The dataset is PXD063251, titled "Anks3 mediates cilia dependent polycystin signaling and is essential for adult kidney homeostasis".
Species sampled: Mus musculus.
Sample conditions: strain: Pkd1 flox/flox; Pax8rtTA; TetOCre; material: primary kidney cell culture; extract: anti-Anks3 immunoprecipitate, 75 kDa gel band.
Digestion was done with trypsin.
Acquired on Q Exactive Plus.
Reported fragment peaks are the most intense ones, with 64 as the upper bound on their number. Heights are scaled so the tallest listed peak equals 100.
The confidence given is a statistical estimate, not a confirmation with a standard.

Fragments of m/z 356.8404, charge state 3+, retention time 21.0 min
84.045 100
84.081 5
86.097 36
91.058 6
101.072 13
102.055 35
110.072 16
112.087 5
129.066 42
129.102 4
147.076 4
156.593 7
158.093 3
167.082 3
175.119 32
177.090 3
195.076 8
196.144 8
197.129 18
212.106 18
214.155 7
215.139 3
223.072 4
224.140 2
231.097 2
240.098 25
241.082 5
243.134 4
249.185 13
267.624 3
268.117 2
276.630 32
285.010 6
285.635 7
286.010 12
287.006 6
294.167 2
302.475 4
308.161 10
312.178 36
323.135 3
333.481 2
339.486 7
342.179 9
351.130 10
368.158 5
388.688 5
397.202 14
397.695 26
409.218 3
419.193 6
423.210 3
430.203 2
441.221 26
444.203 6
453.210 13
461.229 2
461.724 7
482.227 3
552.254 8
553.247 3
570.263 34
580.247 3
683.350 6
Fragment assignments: 175.119 y1 +R; 312.178 y2 +H; 156.593 y2++; 441.221 y3 +E; 570.263 y4 +E; 285.635 y4++; 683.350 y5 +I; 342.179 y5++; 158.093 y1-NH3; 294.167 y2-H2O; 423.210 y3-H2O; 212.106 y3-H2O++; 552.254 y4-H2O; 276.630 y4-H2O++; 397.202 y6-H2O++; 397.695 y6-NH3++; 461.229 y7-H2O++; 461.724 y7-NH3++; 240.098 b2-H2O; 241.082 b2-NH3; 368.158 b3-H2O; 482.227 b4-NH3; 102.055 a1; 215.139 int. IE-CO; 243.134 int. IE; 84.045 imm(E-H2O); 86.097 imm(L/I); 101.072 imm(Q); 110.072 imm(H); 112.087 imm(R-NH3)
Best match: EQQIEEHR
Estimated probability: 99%
Other contenders: none
PTMs: none; Formula: C43H69N15O17; Calculated monoisotopic mass: 1067.4996 Da; Error: -0.2 ppm; Share of listed intensity explained: 69%; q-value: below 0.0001; From protein: Drebrin (Dbn1, Q9QXS6); Position in protein: 229-236; Taxon: Mus musculus; Stretches of unproven order: E1-Q3